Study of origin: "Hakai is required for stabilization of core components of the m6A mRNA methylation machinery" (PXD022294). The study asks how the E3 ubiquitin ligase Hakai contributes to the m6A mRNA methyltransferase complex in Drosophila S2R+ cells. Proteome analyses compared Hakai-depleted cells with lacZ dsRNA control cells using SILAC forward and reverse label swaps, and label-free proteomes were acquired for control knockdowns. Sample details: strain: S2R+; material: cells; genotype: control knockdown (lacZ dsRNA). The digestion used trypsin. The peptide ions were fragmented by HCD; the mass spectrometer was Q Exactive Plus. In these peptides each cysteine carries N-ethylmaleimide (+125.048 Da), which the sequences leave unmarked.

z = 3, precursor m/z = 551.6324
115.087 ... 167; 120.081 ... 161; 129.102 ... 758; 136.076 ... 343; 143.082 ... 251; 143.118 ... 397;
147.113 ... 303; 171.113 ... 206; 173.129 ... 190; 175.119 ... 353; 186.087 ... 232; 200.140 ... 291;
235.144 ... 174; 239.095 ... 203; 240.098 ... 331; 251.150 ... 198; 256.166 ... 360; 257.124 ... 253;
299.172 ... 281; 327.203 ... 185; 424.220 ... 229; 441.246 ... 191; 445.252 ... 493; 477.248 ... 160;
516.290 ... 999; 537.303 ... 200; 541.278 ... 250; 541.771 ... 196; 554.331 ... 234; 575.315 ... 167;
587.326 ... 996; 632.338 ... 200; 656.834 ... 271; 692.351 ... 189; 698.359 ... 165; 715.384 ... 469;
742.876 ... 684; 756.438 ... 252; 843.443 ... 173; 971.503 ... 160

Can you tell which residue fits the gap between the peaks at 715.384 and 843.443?
The gap equals 128.059 and corresponds to glutamine (Q), which has a residue mass of 128.059.

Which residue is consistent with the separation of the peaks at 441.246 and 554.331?
The step is 113.085; leucine or isoleucine (L/I) has residue mass 113.084 and matches it.

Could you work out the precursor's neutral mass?
1651.875 Da = 3 × (m/z − 1.00728).

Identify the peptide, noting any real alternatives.
#1 AALANIQQQQAAAQAR - 0.99

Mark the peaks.
115.087  a2
143.082  b2
175.119  y1
186.087  int. AN
256.166  b3
257.124  int. QQ
299.172  int. LAN
327.203  b4
424.220  b5-17
441.246  b5
445.252  y4
516.290  y5
537.303  b6-17
541.771  y10-17^2
554.331  b6
587.326  y6
698.359  y7-17
715.384  y7
843.443  y8
971.503  y9